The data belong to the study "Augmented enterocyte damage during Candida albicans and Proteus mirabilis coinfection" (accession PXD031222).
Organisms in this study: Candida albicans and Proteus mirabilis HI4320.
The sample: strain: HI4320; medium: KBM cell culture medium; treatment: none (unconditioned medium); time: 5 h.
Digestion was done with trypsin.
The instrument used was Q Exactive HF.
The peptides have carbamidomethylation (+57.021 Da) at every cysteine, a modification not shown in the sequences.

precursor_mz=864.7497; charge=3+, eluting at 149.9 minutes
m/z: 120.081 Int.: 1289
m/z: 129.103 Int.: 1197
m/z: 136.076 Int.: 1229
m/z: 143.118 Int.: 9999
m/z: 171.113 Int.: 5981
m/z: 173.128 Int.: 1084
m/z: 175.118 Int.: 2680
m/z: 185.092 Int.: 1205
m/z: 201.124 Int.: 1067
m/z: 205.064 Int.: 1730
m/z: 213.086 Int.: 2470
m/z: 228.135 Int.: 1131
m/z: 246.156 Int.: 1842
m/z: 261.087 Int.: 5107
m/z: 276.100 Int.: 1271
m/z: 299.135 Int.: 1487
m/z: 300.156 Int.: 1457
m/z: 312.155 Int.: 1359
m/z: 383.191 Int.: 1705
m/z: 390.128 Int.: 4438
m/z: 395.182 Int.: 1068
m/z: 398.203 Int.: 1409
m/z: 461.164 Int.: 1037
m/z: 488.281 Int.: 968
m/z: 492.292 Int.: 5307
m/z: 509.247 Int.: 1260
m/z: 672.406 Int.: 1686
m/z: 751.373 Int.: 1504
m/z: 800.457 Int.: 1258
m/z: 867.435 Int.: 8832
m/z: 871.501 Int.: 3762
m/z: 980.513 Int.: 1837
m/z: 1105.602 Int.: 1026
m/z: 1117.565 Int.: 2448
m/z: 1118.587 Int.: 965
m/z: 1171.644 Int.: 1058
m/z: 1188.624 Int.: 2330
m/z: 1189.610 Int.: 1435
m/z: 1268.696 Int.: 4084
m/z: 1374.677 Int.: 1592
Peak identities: 120.081 = F immonium, 136.076 = Y immonium, 143.118 = a2, 171.113 = b2, 173.128 = int TV-CO, 175.118 = y1, 201.124 = int TV, 300.156 = b3, 383.191 = b4-H2O, 395.182 = int AHW, 492.292 = y4, 867.435 = y7, 980.513 = y8, 1117.565 = y9, 1188.624 = y10, 1374.677 = y11
Interpretation: AVETVDFM[+15.9949]TAHWAHLPYDFLGR
Posterior probability: 0.90
PTMs: oxidation on M8
Molecular formula: C120H170N30O33S
Precursor error: +0.2 ppm
Cleavages seen: 9 of 21
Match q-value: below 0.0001
Protein match: GMP synthase [glutamine-hydrolyzing] (guaA, B4EY59)
Organism: Proteus mirabilis
Measured neutral mass: 2591.227 Da
Order taken from the database: A1-V2, T4-H11, P16-D18, F19-G21
Likely also present: M[+15.9949]GAYSVQLLLEGYGGR/2 at m/z 865.43, with 205.064 = b2, 276.100 = b3, 509.247 = y5, 751.373 = y7, 1105.602 = y10